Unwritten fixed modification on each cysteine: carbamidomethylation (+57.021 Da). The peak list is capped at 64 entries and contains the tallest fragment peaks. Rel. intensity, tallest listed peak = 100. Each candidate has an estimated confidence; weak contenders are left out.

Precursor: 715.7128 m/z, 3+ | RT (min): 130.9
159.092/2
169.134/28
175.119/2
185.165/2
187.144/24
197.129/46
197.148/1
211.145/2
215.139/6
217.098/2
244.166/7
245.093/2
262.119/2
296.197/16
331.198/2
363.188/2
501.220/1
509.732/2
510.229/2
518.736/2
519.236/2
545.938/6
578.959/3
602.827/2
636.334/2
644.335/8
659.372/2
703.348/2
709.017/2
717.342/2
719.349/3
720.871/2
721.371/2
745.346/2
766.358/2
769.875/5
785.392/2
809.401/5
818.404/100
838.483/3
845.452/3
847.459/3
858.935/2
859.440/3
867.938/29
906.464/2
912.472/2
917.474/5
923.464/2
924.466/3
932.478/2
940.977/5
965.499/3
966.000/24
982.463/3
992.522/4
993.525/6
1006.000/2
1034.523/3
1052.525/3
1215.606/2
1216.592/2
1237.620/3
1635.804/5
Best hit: TIPVVPTAEFQDRISGASEK
Confidence: 90%
Chemical formula: C94H153N25O32
Calculated mass: 2144.1113 Da
Error: +2.4 ppm
Intensity explained: 68%
Bonds covered: 9 of 19
Organism: Mus musculus
Observed mass: 2144.117 Da
Specificity: one end was not made by the enzyme
Order not shown by the fragments: T1-I2, A8-E9, F10-D12, R13-A17, S18-K20
Assigned peaks:
  818.404 y(15)²⁺
  197.129 b(2)-H2O
  867.938 y(16)²⁺
  187.144 a(2)
  966.000 y(18)²⁺
  296.197 internal PVV
  644.335 y(18)³⁺
  215.139 b(2)
  769.875 y(14)²⁺
  809.401 y(15)-H2O²⁺
  917.474 y(17)²⁺
  1635.804 y(15)
  859.440 y(16)-H2O²⁺ iso1
  847.459 y(8)
  719.349 y(13)²⁺
  1237.620 y(11)
  858.935 y(16)-H2O²⁺
  363.188 y(3)
  211.145 internal IP

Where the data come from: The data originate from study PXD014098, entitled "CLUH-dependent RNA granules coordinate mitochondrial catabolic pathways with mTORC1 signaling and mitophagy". The sample is from Mus musculus. Sample details: material: primary hepatocytes; genotype: liver-specific Cluh knockout. Cleaved with trypsin. Fragmentation by HCD; spectra measured on Q Exactive.